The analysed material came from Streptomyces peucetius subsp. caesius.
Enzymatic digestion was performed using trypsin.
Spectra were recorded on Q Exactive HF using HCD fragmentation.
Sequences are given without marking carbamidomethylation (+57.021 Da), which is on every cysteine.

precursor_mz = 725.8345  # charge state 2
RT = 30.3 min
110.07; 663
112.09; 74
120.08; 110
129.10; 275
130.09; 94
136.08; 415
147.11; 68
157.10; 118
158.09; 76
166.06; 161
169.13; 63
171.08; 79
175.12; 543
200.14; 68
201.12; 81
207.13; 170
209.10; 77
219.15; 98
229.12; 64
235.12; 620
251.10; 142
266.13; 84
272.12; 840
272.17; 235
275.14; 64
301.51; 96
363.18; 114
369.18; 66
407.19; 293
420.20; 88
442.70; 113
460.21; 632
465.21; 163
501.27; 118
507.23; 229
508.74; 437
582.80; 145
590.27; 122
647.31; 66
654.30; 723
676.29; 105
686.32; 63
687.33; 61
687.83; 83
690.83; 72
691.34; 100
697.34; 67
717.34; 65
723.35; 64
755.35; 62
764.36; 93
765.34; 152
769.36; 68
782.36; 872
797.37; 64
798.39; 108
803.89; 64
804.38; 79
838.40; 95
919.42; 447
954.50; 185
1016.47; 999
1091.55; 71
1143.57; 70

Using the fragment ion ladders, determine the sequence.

Precursor m/z = 725.8345, charge = 2+, neutral mass = 1449.654 Da.

Reading the y ions from the C-terminus, with water plus a proton (19.018) as the start:
y1 175.12: +156.10 = R
y3 363.18: +188.06 = a gap (could be G + M, or S + T, in either order)
y4 420.20: +57.02 = G
y5 507.23: +87.03 = S
y6 654.30: +147.07 = F
y7 782.36: +128.06 = Q
y8 919.42: +137.06 = H
y9 1016.47: +97.05 = P
Whole peptide (MH+) minus the last y ion: 434.19 = a stretch of undetermined residues

b series read N-terminus first; origin at a proton (1.007):
b ion 157.10: +156.09 = a gap (could be R, or G + V, in either order)
b ion 272.12: +115.02 = D

The complement of y 1016.47 lies 163.08 from b 272.12: Y

So far the sequence reads [gap 156.09]DYPHQFSG[gap 188.06]R, with masses in place of the unread parts.

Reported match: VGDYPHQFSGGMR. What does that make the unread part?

156.09 Da is VG, whose residues add up to 156.090.
188.06 Da is GM, whose residues add up to 188.062.
Peptide mass: 1449.646 Da (calculated).

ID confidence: near certain, 99%
Peak labels:
- imm H, 110.07
- imm R-NH3, 112.09
- imm F, 120.08
- a2, 129.10
- imm Y, 136.08
- b2, 157.10
- y1-NH3, 158.09
- y1, 175.12
- internal-PH-CO, 207.13
- internal-PH, 235.12
- internal-HQ, 266.13
- b3, 272.12
- y3, 363.18
- y4, 420.20
- y8 2+, 460.21
- y5, 507.23
- y9 2+, 508.74
- y10 2+, 590.27
- y6, 654.30
- y12 2+, 676.29
- y7-H2O, 764.36
- y7-NH3, 765.34
- y7, 782.36
- y8, 919.42
- y9, 1016.47